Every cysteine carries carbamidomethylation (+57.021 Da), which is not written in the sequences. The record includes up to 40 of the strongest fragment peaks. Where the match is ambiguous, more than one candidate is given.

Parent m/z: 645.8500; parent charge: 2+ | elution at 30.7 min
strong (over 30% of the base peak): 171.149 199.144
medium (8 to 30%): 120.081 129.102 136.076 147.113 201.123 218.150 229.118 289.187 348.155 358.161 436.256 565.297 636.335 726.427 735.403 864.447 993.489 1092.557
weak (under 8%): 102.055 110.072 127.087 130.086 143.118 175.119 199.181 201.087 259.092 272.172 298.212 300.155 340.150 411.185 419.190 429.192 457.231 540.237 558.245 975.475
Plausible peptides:
1. VVVEEVAEFAAK 99%
Mods: none
Molecular formula: C59H95N13O19
Error: -1.0 ppm
Matched intensity: 86%
Bond coverage: 10 of 11
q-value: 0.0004
Stretches of unproven order: none
Peak annotations: 171.149 is a2, 199.144 is b2, 636.335 is y6, 229.118 is internal VE, 201.123 is y2-NH3, 436.256 is y4, 993.489 is y9, 864.447 is y8, 1092.557 is y10, 358.161 is internal VEE, 735.403 is y7, 129.102 is y1-H2O, 289.187 is y3, 218.150 is y2, 348.155 is internal AEF, 147.113 is y1, 565.297 is y5, 120.081 is F immonium, 201.087 is internal AE, 340.150 is internal VEE-H2O, 300.155 is internal EVA, 457.231 is internal VVEE, 419.190 is internal AEFA, 259.092 is internal EE, 298.212 is b3, 130.086 is y1-NH3, 975.475 is y9-H2O, 102.055 is E immonium

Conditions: The sample under study is from Methylomonas sp. The sample: strain: DH-1; material: cells; medium: nitrate mineral salts medium with 20% methane. Protease: trypsin. Fragmentation by HCD; spectra measured on Q Exactive Plus.